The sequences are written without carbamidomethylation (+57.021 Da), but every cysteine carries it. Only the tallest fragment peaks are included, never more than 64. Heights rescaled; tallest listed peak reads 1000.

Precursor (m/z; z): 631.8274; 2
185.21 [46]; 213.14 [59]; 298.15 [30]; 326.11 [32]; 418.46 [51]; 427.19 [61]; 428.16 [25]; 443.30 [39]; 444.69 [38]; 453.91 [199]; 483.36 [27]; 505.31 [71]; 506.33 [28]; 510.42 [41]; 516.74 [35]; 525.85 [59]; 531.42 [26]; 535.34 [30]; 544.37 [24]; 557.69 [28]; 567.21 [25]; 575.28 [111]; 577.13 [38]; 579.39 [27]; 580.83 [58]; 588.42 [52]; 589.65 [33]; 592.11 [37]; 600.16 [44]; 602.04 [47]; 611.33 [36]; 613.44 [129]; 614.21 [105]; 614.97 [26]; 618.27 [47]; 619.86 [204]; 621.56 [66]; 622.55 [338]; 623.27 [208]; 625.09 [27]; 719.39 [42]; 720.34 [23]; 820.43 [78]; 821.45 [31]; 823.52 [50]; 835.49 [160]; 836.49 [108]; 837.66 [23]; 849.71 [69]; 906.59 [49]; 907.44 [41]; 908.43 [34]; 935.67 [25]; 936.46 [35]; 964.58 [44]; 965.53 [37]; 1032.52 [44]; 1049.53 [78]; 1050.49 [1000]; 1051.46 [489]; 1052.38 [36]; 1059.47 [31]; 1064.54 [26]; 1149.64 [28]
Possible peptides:
* IVN[+0.9840]DTTLSVDGK (prob. 95%)
Calculated mass: 1261.6402 Da; Share of listed intensity explained: 49%; From protein: Glyceraldehyde-3-phosphate dehydrogenase (KP509_32G068400, A0A8T2QUK8); Location: 128-139
Peak annotations: y5+ (505.31), y6+ +L (618.27), y7+ +T (719.39), y8+ +T (820.43), y10+ +N[+0.9840]D (1050.49), y11+ +V (1149.64), y11++ (575.28), b2+ +IV (213.14), b4+ +N[+0.9840]D (443.30), b5+ +T (544.37), b10+ (1059.47), y10-H2O+ (1032.52), a2+ (185.21), prec-H2O++ (622.55), y5+ M+1 (506.33), y7+ M+1 (720.34), y8+ M+1 (821.45), y10+ M+1 (1051.46)

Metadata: Species: Ceratopteris richardii. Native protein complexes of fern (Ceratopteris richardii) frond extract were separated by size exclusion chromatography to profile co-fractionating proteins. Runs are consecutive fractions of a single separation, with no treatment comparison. enzyme=trypsin. Instrument of acquisition: Orbitrap Fusion. Low-resolution MS/MS; allow 0.5 m/z on fragment masses.